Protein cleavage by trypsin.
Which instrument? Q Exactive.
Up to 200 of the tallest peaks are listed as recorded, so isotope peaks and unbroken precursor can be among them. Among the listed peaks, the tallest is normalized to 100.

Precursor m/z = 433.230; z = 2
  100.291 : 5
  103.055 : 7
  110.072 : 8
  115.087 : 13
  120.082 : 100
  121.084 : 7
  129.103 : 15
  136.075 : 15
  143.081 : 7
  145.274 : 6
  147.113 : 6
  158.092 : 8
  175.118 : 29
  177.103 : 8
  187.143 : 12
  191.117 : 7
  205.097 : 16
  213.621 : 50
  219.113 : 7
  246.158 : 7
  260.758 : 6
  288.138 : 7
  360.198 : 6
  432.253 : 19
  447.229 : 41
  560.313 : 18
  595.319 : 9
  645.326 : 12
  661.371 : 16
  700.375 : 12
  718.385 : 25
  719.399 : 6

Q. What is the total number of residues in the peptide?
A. Peptide length = 8 residues.

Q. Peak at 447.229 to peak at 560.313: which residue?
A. gap=113.084; residue=leucine or isoleucine (L/I); residue mass=113.084

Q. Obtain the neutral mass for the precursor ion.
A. 864.445 Da, i.e. (m/z − 1.00728) × 2.

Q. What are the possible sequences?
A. FGTISNAR (confidence 99%)

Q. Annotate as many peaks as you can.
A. imm. F 120.082 | y(4) 447.229 | y(1) 175.118 | y(7) 718.385 | y(5) 560.313 | b(2) 205.097 | y(6) 661.371 | y(7)-H2O 700.375 | a(2) 177.103 | y(1)-NH3 158.092 | imm. F isotope 121.084 | y(2) 246.158 | b(3)-H2O 288.138 | y(3) 360.198

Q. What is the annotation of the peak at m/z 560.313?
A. At m/z 560.313 the ion is y(5), which denotes the last 5 residues (ISNAR), charge 1+.

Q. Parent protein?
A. R2-like ligand binding oxidase (nrdB, P9WH69), residues 274 to 281.

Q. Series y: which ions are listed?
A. y1, y2, y3, y4, y5, y6 and y7.

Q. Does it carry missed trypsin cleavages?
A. None present.